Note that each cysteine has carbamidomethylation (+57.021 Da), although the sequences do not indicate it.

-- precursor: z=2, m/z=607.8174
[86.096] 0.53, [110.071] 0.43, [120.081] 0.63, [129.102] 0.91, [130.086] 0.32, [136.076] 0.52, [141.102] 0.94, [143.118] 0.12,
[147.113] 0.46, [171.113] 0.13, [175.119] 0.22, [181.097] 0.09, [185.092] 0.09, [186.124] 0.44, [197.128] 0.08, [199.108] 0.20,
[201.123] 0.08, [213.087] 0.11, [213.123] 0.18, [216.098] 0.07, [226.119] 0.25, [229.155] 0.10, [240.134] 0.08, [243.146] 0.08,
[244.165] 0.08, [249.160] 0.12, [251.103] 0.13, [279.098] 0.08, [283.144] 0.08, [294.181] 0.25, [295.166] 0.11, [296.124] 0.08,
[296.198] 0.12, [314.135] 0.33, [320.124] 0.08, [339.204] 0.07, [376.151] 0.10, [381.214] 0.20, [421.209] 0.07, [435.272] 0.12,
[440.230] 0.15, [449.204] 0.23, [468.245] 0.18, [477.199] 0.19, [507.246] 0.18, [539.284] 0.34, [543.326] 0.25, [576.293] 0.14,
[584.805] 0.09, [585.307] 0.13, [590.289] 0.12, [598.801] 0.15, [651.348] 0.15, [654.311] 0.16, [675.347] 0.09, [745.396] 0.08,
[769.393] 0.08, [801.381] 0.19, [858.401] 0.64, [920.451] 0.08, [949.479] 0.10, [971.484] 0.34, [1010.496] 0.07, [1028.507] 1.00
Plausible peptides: unidentified

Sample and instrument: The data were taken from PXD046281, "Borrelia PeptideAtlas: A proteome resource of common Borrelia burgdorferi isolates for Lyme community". organism=Borreliella burgdorferi.